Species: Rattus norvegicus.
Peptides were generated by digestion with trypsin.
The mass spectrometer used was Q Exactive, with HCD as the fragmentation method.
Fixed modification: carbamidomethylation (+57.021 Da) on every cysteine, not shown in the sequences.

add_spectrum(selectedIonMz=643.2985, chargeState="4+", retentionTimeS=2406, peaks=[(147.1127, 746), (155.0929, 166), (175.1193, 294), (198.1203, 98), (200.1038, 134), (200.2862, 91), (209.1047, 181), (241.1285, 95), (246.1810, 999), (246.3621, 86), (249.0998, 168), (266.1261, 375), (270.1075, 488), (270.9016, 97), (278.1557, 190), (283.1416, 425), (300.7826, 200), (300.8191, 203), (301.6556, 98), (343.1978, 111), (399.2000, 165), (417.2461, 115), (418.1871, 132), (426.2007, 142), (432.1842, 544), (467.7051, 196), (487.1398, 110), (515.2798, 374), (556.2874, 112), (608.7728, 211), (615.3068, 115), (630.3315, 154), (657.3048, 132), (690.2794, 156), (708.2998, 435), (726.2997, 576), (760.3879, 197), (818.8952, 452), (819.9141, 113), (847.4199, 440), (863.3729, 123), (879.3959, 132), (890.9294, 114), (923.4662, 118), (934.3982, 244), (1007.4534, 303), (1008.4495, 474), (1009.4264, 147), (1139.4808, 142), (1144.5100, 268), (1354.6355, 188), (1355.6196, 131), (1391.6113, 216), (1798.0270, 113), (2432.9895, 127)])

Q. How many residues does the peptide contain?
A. 24 residues.

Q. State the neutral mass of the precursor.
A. Result 2569.165 Da; calc: (m/z − 1.00728) × 4.

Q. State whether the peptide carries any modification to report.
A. The answer is no.

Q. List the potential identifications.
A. HQEETTHAPGQPLHCSTGSPGDVK, secure, 99%

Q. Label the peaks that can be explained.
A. y2 (246.1810), y1 (147.1127), b6 (726.2997), b7^2 (432.1842), int(PGD) (270.1075), y16^2 (818.8952), y9 (847.4199), b6-18 (708.2998), int(PGQ) (283.1416), b2 (266.1261), y5 (515.2798), y10 (1007.4534), y11 (1144.5100), b8 (934.3982), b11^2 (608.7728), y8 (760.3879), b8^2 (467.7051), y13 (1354.6355), int(HA) (209.1047), b2-17 (249.0998), b12^2 (657.3048), b7 (863.3729), y3-18 (343.1978), y6^2 (301.6556)

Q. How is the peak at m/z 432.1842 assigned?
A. Ion b7^2 is the peak at m/z 432.1842: the first 7 residues (HQEETTH), charge 2+.

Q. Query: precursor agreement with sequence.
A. Calculated m/z: 643.2977; error: +1.3 ppm.

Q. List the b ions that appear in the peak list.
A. b2, b6, b7, b8, b11 and b12.

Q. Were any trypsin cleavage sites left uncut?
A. None were missed.